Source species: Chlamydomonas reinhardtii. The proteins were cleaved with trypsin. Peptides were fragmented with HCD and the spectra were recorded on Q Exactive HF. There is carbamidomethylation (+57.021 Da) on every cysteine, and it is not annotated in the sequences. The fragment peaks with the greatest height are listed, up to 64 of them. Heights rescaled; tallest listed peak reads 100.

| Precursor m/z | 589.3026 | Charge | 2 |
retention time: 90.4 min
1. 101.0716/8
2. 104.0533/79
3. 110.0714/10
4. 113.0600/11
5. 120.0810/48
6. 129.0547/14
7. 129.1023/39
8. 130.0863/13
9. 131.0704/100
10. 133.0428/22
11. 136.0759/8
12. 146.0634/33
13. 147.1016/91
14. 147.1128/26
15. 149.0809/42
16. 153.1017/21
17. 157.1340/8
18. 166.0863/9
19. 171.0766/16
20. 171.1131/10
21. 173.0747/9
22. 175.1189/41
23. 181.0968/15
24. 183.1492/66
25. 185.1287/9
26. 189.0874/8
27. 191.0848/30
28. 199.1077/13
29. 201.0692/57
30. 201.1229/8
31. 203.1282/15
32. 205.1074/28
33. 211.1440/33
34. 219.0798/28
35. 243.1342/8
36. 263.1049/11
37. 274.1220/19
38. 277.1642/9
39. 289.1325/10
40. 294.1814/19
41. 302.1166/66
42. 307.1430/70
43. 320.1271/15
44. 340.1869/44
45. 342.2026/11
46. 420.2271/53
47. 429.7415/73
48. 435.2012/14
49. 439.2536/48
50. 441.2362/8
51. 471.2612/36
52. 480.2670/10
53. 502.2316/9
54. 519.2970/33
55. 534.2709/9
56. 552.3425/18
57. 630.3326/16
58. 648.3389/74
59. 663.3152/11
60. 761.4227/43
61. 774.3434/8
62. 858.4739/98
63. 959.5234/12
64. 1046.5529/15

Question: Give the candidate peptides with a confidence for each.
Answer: MSTPIEVLCK [confident, 99%]

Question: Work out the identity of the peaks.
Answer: imm(M) 104.0533 | y1-H2O 129.1023 | y1-NH3 130.0863 | imm(C(cam)) 133.0428 | y1 147.1128 | int ST-H2O 171.0766 | int TP-CO 171.1131 | int TP-H2O 181.0968 | int PI-CO 183.1492 | int ST 189.0874 | a2 191.0848 | int TP 199.1077 | b2-H2O 201.0692 | int PI 211.1440 | b2 219.0798 | int IE 243.1342 | int LC 274.1220 | y2-H2O 289.1325 | b3-H2O 302.1166 | y2 307.1430 | b3 320.1271 | int PIE 340.1869 | int IEV 342.2026 | y3 420.2271 | y7²⁺ 429.7415 | int PIEV 439.2536 | int TPIE 441.2362 | y8-H2O²⁺ 471.2612 | y8²⁺ 480.2670 | int EVLC 502.2316 | y4 519.2970 | int PIEVL 552.3425 | y5-H2O 630.3326 | y5 648.3389 | y6 761.4227 | y7 858.4739 | y8 959.5234 | y9 1046.5529

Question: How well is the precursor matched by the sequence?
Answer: Theoretical m/z 589.3014; mass error +2.0 ppm.